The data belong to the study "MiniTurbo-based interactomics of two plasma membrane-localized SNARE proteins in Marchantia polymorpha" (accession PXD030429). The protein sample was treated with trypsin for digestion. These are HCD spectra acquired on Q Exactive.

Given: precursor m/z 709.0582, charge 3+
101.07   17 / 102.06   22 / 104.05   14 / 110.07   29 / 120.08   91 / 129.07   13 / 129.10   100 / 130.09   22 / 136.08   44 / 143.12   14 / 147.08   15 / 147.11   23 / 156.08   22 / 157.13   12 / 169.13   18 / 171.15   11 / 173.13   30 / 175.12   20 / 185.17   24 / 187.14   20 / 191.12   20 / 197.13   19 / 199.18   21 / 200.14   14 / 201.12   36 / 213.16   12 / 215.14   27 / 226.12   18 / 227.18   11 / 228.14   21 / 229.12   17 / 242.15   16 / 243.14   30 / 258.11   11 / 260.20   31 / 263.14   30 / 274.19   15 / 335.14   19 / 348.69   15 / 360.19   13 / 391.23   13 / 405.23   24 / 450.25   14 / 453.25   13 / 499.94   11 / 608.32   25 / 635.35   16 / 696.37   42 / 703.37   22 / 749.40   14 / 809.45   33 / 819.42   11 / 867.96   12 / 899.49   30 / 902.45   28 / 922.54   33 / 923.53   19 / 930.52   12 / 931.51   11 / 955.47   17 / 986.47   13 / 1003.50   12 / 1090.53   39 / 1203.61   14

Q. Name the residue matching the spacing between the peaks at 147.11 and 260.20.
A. Difference 113.09, in line with leucine or isoleucine (L/I) (residue mass 113.08).

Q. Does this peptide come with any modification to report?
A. No reportable modification.

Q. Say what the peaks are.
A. 129.10 y1-18; 696.37 b6; 1090.53 y10; 201.12 a2; 922.54 b8; 809.45 b7; 260.20 y2; 902.45 y8; 405.23 b7(2+); 147.11 y1; 703.37 prec-17(3+); 130.09 y1-17; 229.12 b2; 101.07 immonium Q; 348.69 b6(2+); 1203.61 y11; 453.25 b8-17(2+); 986.47 y9-17; 1003.50 y9

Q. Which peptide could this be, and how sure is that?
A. DLKPQNLLLSTDDQNAVLK [very strong]